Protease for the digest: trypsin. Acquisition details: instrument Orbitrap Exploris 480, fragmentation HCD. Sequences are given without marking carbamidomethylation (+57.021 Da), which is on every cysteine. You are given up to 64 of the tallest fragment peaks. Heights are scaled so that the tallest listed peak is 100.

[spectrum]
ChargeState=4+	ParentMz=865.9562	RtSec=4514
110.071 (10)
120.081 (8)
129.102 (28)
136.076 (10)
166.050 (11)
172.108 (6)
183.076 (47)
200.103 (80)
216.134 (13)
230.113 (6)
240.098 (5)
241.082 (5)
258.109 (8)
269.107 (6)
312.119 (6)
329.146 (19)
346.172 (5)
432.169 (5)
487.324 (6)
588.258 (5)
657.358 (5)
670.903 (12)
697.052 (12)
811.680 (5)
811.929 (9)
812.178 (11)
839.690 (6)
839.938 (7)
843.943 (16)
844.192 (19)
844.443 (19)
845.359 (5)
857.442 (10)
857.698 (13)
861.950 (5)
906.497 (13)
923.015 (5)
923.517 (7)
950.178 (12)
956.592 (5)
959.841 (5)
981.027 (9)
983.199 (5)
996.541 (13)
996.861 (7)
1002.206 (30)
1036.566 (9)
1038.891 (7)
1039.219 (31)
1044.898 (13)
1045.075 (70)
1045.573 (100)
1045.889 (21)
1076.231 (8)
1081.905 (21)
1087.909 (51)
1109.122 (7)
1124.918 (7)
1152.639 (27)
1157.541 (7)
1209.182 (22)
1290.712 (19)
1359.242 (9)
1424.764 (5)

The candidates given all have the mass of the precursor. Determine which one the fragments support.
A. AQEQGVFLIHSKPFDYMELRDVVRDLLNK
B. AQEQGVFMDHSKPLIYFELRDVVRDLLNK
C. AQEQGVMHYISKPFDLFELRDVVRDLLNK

Answer: C
Matched b and y ion counts: 11 for A, 11 for B and 22 for C.

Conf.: 0.99
Fragment ions:
  487.324 y4
  956.592 y8
  670.903 y11++
  923.015 y15++
  996.541 y16++
  1045.075 y17++
  697.052 y17+++
  1109.122 y18++
  1152.639 y19++
  1209.182 y20++
  1290.712 y21++
  1359.242 y22++
  906.497 y22+++
  1424.764 y23++
  950.178 y23+++
  983.199 y24+++
  1002.206 y25+++
  1044.898 y26+++
  1087.909 y27+++
  200.103 b2
  329.146 b3
  1157.541 b10
  129.102 y1-H2O
  1036.566 y17-NH3++
  183.076 b2-NH3
  312.119 b3-NH3
  172.108 a2
  216.134 int(SK)
  230.113 int(QE-CO)
  240.098 int(QE-H2O)
  258.109 int(QE)
  269.107 int(MH)
  432.169 int(MHY)
  110.071 imm. H
  120.081 imm. F
  136.076 imm. Y
  923.517 y15++ iso1
  1045.573 y17++ iso1